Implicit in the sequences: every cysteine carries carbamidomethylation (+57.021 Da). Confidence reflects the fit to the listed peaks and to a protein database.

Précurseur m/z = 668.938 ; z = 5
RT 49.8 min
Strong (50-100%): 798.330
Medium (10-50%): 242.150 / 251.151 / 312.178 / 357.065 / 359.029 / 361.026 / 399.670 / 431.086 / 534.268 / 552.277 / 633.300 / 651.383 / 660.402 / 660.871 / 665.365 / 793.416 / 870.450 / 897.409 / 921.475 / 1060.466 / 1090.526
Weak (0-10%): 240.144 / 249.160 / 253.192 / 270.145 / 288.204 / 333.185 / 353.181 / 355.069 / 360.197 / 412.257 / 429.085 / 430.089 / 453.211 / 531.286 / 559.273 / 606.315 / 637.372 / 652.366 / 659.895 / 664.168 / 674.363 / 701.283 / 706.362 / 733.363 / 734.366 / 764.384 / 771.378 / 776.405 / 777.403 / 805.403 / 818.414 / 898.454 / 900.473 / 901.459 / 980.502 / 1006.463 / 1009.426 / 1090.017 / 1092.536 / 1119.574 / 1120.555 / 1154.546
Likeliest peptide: HLDSVLQQLQTEVYRGAQTLYVPNCDHR (90%)
Modifications: only the fixed ones
Calculated mass: 3339.6419 Da
Matched intensity: 51%
Bond coverage: 12 of 27
Protein match: Insulin-like growth factor-binding protein 6 (IGFBP6, P24592)
Protein's organism: Homo sapiens
Neutral mass: 3339.654 Da
Order taken from the database: H1-L2, D3-S4, L9-Q10, T11-L20, N24-D26, H27-R28
Peak assignments: 798.330 [y6], 552.277 [b5], 312.178 [y2], 534.268 [b5-H2O], 399.670 [y6^2], 665.365 [b6], 897.409 [y7], 1060.466 [y8], 793.416 [b7], 1090.526 [y18^2 iso1], 921.475 [b8], 242.150 [LQ internal], 251.151 [b2], 333.185 [b6^2], 453.211 [b4], 1090.017 [y18^2], 776.405 [b7-NH3], 701.283 [y5], 637.372 [a6]

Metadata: The biological source of the sample is Homo sapiens. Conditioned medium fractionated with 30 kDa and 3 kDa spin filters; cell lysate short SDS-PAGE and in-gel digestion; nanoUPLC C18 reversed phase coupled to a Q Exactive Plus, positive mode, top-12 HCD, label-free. Recorded for this sample: strain: primary adipose-derived stem cells; medium: StemPro E8 serum- and albumin-free medium; time: 24 h preconditioning; method: nanoUPLC C18 reversed phase, Q Exactive Plus, positive mode, label-free. Enzymatic digestion was performed using trypsin. The technique used to fragment the peptides was HCD.